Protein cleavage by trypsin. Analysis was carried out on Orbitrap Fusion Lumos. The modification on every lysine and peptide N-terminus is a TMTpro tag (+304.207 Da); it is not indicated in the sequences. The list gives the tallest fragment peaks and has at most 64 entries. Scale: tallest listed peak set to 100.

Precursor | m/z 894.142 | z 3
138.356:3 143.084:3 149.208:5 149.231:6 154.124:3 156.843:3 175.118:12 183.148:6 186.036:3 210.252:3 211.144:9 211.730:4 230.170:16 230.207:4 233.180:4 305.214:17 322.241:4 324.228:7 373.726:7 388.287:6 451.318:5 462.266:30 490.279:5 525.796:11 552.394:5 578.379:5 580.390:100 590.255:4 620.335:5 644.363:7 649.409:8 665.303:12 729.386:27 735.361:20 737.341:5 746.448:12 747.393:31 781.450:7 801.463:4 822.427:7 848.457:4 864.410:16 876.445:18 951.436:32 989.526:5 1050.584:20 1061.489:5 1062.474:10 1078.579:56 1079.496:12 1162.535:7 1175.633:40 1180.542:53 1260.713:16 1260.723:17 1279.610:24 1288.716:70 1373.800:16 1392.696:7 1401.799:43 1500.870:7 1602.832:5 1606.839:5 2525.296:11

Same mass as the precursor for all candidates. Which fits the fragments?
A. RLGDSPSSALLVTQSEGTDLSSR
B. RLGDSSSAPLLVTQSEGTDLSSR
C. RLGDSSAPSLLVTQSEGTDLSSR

Candidate B, RLGDSSSAPLLVTQSEGTDLSSR. Tally of matched b and y ions: 16 for A, 18 for B and 16 for C.

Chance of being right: 0.99
Assigned peaks: 175.12 y1, 183.15 internal PL-28, 211.14 internal PL, 305.21 cleaved tag, 324.23 internal PLL, 373.73 b4^2+, 462.27 y4, 735.36 y7, 746.45 b4, 801.46 b13^2+, 864.41 y8, 951.44 y9, 989.53 b7-18, 1050.58 a8, 1061.49 y10-18, 1062.47 y10-17, 1078.58 b8, 1079.50 y10, 1162.54 y11-18, 1175.63 b9, 1180.54 y11, 1260.72 a10, 1279.61 y12, 1288.72 b10, 1373.80 a11, 1392.70 y13, 1401.80 b11, 1500.87 b12, 1602.83 y15